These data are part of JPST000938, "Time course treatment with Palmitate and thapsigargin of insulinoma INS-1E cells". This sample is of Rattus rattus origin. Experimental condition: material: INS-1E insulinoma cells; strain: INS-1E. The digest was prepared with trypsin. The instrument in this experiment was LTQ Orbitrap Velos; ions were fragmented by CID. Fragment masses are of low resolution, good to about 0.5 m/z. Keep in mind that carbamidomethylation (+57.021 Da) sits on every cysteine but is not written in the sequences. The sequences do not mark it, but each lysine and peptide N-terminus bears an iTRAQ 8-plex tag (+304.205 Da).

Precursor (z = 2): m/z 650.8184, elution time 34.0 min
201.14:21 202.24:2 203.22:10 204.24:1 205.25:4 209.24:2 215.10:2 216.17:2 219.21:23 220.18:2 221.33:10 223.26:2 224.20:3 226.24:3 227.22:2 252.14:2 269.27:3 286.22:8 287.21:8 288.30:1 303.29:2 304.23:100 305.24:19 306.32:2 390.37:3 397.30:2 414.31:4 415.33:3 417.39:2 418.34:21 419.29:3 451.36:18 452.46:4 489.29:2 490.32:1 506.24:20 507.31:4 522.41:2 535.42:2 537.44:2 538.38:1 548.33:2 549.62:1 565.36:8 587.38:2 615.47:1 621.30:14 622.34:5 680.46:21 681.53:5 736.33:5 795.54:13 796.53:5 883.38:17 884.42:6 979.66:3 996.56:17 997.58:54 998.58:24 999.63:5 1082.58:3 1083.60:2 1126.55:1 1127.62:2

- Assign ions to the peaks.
  304.23 [y(2) +ER]; 506.24 [y(4) +SD]; 621.30 [y(5) +D]; 736.33 [y(6) +D]; 883.38 [y(7) +F]; 418.34 [b(1) +L]; 565.36 [b(2) +F]; 680.46 [b(3) +D]; 795.54 [b(4) +D]; 997.58 [b(6) +SD]; 1126.55 [b(7) +E]; 286.22 [y(2)-H2O]; 287.21 [y(2)-NH3]; 979.66 [b(6)-H2O]; 390.37 [a(1)]; 537.44 [a(2)]; 507.31 [y(4) 13C]; 622.34 [y(5) 13C]; 681.53 [b(3) 13C]; 796.53 [b(4) 13C]; 884.42 [y(7) 13C]; 998.58 [b(6) 13C]

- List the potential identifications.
  LFDDSDER, high